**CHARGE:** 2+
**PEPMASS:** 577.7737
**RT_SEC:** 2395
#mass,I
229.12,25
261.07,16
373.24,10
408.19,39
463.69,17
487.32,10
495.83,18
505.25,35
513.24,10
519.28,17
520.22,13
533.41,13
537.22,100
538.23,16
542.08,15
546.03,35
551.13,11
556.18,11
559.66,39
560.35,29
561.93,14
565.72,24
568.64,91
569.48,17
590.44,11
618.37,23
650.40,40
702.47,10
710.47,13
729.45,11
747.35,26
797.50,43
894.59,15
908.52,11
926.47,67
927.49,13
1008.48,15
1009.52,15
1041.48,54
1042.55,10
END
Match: IDEM[Oxidation]IEFNK
How sure: near certain, 99%
Not ruled out: nothing close
Modifications: oxidation on M4
Formula: C50H79N11O18S
Calculated mass: 1153.5325 Da
Order not shown by the fragments: none
Ion assignments: 261.07: y2 +NK | 408.19: y3 +F | 537.22: y4 +E | 650.40: y5 +I | 797.50: y6 +M[Oxidation] | 926.47: y7 +E | 463.69: y7^2 | 1041.48: y8 +D | 229.12: b2 +ID | 505.25: b4 +EM[Oxidation] | 618.37: b5 +I | 747.35: b6 +E | 1008.48: b8 +FN | 519.28: y4-18 | 487.32: b4-18 | 729.45: b6-18 | 568.64: precursor-18^2 | 538.23: y4 M+1 | 927.49: y7 M+1 | 1042.55: y8 M+1

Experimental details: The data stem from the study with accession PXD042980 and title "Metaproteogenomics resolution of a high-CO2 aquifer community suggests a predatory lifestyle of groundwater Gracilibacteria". Recorded for this sample: organism: groundwater microbial community; material: filtered groundwater biomass; setting: high-CO2 cold-water geyser groundwater; extract: SDS protein extract, in-gel tryptic digest. The protease here was trypsin. Spectra from LTQ Orbitrap Elite, fragmentation method CID. Low-resolution MS/MS; allow 0.5 m/z on fragment masses.